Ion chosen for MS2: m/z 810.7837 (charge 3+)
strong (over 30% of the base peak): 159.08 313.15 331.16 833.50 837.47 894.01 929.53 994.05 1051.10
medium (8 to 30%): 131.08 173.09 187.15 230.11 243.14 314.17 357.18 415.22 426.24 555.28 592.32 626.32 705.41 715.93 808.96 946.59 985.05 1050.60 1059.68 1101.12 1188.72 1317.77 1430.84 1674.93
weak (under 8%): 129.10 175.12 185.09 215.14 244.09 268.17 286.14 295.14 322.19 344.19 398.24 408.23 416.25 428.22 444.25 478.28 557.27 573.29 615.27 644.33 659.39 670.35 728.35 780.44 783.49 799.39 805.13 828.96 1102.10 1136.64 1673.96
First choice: SAATIEALGGEIEELIKLNGVFR (prob. 0.99)
Formula: C108H180N28O35 | Calculated mass: 2429.3166 Da | Error: +5.2 ppm | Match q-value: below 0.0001 | Order not fixed by the main ion series: S1-A2, G20-V21
Fragment matches: {"a2": 131.08, "b2": 159.08, "internal AT": 173.09, "y1": 175.12, "internal TI-CO": 187.15, "internal TI": 215.14, "b3": 230.11, "internal IE": 243.14, "internal GGE": 244.09, "b4-H2O": 313.15, "internal IEA": 314.17, "y2": 322.19, "b4": 331.16, "internal TIE": 344.19, "internal LGGE": 357.18, "internal ATIE": 415.22, "a5": 416.25, "b5-H2O": 426.24, "b5": 444.25, "y4": 478.28, "b6-H2O": 555.28, "b6": 573.29, "y5": 592.32, "b7-H2O": 626.32, "b7": 644.33, "y11^2": 659.39, "y6": 705.41, "y12^2": 715.93, "y13^2": 780.44, "y14^2": 808.96, "y15-NH3^2": 828.96, "y7": 833.50, "y15^2": 837.47, "y16^2": 894.01, "y17^2": 929.53, "y8": 946.59, "y18-H2O^2": 985.05, "y18^2": 994.05, "y19^2": 1050.60, "y19^2 M+1": 1051.10, "y9": 1059.68, "y20^2": 1101.12, "y21^2": 1136.64, "y10": 1188.72, "y11": 1317.77, "y12": 1430.84, "y15": 1673.96}

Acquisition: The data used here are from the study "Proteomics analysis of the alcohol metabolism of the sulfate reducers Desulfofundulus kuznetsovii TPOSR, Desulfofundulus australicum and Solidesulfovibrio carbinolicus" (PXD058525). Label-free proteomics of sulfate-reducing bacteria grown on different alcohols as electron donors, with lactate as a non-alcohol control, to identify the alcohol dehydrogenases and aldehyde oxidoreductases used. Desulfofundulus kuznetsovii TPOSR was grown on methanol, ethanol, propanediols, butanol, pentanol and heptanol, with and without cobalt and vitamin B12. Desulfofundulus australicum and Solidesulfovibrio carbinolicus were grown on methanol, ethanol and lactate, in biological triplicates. Digestion protease: trypsin. Instrument used: Orbitrap Exploris 480. Fragmentation used: HCD.